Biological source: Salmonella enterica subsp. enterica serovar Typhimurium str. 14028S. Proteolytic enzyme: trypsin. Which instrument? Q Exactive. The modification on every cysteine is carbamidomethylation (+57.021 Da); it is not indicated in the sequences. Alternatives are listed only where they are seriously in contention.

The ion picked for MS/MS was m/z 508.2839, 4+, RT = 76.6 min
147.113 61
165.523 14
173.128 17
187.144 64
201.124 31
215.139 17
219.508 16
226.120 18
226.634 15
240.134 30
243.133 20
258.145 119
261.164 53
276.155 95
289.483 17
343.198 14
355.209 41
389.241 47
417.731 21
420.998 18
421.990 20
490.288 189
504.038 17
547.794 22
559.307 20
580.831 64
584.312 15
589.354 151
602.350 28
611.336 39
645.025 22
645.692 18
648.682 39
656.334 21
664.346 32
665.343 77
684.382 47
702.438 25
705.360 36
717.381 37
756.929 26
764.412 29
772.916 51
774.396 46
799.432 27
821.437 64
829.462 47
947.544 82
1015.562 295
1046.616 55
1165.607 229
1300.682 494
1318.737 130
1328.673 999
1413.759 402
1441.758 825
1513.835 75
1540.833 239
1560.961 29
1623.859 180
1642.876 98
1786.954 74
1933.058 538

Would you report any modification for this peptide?
No, nothing to report.

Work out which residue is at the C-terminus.
K = lysine.

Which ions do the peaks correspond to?
147.113 -> y1 +K, 276.155 -> y2 +E, 389.241 -> y3 +I, 490.288 -> y4 +T, 589.354 -> y5 +V, 702.438 -> y6 +I, 1318.737 -> y11, 559.307 -> y14+++ +PPY, 1933.058 -> y16 +TR, 645.025 -> y16+++, 355.209 -> b3 +PTR, 226.634 -> b4++ +P, 547.794 -> b9++, 1165.607 -> b10 +A, 1328.673 -> b11 +Y, 1441.758 -> b12 +I, 1540.833 -> b13 +V, 821.437 -> b14++ +T, 258.145 -> y2-H2O, 656.334 -> b11-NH3++, 1623.859 -> b14-H2O, 1300.682 -> a11, 1413.759 -> a12, 1015.562 -> p++, 173.128 -> int VT-CO, 187.144 -> int TI-CO, 201.124 -> int VT, 215.139 -> int TI, 243.133 -> int IE

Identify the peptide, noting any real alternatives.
{"PTRPPYPREAYIVTIEK": "almost certain"}

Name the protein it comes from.
Protein YaiA (yaiA, A0A0F6AXK8, Salmonella typhimurium), residues 2 to 18 (not unique: other genes encoding it, 7).

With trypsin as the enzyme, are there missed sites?
The number of missed sites is 1: after R8.

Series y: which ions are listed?
y1, y2, y3, y4, y5, y6, y11, y14 and y16.

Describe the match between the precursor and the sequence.
+3.4 ppm, based on a calculated m/z of 508.2822.